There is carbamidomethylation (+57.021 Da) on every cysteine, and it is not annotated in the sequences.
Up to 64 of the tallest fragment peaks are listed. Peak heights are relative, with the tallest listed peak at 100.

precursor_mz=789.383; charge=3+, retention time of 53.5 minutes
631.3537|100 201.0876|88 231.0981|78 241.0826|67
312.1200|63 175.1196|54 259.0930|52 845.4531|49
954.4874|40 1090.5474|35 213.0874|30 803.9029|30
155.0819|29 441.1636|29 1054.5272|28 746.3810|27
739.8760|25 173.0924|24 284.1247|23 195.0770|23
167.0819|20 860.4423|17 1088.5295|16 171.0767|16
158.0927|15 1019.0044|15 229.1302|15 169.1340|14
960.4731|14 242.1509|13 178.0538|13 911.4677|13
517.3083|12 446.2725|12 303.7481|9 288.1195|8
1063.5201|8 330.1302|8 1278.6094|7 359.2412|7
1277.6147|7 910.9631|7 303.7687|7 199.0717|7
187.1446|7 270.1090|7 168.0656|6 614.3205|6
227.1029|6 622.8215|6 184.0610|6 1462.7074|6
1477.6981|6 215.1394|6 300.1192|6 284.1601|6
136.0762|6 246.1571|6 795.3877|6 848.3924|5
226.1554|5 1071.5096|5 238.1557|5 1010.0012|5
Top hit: EEAESTLQSFRQDVDNASLAR (confidence 99%)
Mods: none
Formula: C97H156N30O39
Cleavages seen: 18 of 20
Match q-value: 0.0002
Measured neutral mass: 2365.127 Da
Residues whose order the peaks leave open: S9-F10
Ions assigned: [(158.0927, "y1-NH3"), (173.0924, "EA-CO internal"), (175.1196, "y1"), (187.1446, "TL-CO internal"), (201.0876, "EA internal"), (215.1394, "TL internal"), (229.1302, "y2-NH3"), (231.0981, "a2"), (241.0826, "b2-H2O"), (242.1509, "LQ internal"), (246.1571, "y2"), (259.0930, "b2"), (270.1090, "AES-H2O internal"), (288.1195, "AES internal"), (312.1200, "b3-H2O"), (330.1302, "b3"), (359.2412, "y3"), (441.1636, "b4-H2O"), (446.2725, "y4"), (517.3083, "y5"), (614.3205, "y6-NH3"), (622.8215, "y11++"), (631.3537, "y6"), (739.8760, "y13++"), (746.3810, "y7"), (795.3877, "y14-NH3++"), (803.9029, "y14++"), (845.4531, "y8"), (860.4423, "y15++"), (910.9631, "y16++"), (911.4677, "y16++ 13C"), (954.4874, "y17++"), (960.4731, "y9"), (1010.0012, "y18-H2O++"), (1019.0044, "y18++"), (1054.5272, "y19++"), (1071.5096, "y10-NH3"), (1088.5295, "y10"), (1278.6094, "b11")]

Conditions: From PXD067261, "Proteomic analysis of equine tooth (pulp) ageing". The sample material stems from Equus caballus. Sample conditions: material: dental pulp of cheek tooth; extract: guanidine hydrochloride extract. Enzyme: trypsin. Run on Q Exactive HF.